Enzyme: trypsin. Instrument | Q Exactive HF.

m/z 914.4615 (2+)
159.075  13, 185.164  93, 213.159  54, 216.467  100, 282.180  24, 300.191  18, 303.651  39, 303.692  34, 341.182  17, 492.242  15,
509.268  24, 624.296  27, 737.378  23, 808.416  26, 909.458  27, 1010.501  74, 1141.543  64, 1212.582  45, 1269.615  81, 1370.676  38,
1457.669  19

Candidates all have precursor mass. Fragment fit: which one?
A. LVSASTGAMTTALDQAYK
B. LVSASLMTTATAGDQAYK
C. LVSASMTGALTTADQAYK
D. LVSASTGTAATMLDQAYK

Answer: A
b and y ion matches: 13 for A, 6 for B, 7 for C and 9 for D.

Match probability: 99%
Assigned peaks: 509.268 [y4], 624.296 [y5], 737.378 [y6], 808.416 [y7], 909.458 [y8], 1010.501 [y9], 1141.543 [y10], 1212.582 [y11], 1269.615 [y12], 1370.676 [y13], 1457.669 [y14], 213.159 [b2], 300.191 [b3], 492.242 [y4-NH3], 282.180 [b3-H2O], 185.164 [a2], 159.075 [int. SA]